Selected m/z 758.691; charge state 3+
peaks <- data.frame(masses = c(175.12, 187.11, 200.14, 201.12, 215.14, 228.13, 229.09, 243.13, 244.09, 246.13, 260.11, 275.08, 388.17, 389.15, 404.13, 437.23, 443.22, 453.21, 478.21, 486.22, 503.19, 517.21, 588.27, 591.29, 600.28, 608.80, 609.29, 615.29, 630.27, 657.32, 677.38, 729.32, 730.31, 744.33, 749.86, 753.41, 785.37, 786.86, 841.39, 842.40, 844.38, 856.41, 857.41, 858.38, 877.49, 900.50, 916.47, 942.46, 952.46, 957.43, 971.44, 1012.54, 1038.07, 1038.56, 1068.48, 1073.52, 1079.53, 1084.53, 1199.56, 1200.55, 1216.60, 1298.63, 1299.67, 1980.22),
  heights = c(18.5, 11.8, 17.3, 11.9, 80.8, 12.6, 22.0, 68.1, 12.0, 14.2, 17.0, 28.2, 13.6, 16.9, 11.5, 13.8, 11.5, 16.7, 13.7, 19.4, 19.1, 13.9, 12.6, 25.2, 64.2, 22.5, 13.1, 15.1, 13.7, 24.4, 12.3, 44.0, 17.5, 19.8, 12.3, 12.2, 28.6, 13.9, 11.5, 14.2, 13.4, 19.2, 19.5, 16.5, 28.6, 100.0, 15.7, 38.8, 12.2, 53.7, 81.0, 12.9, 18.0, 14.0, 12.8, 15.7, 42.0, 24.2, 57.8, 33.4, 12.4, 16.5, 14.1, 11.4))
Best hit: LEGGKGDQADLDVNC(+57.02)LQNNLT, probability 90%
Formula: C92H152N28O37S
Bonds covered: 9 of 20
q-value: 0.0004
Source protein: Chondroitin sulfate proteoglycan 5 (CSPG5, O95196)
Species: Homo sapiens
Neutral mass: 2273.051 Da
Order not fixed by the main ion series: L1-E2, G3-D7, N14-C15, L16-T21
Identified fragments:
- b10, 971.44
- a2, 215.14
- b2, 243.13
- b12++, 600.28
- b12, 1199.56
- b8, 785.37
- b7, 657.32
- b11, 1084.53
- b9 isotope, 857.41
- b10++, 486.22
- b9, 856.41
- b13, 1298.63
- b15++, 786.86
- int(NC(+57.02)L), 388.17
- y7-H2O, 844.38
- y4-H2O, 443.22

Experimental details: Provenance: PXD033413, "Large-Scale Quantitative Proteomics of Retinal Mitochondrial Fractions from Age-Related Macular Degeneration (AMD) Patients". Source species: Homo sapiens. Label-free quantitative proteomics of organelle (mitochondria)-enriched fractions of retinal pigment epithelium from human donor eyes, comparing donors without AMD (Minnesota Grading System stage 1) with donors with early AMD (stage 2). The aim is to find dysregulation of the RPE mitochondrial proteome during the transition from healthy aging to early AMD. Experimental condition: material: retinal pigment epithelium, organelle-enriched fraction; clinical group: early AMD (Minnesota Grading System stage 2). Peptides were produced with trypsin as the protease. Spectrometer: Orbitrap Fusion Lumos.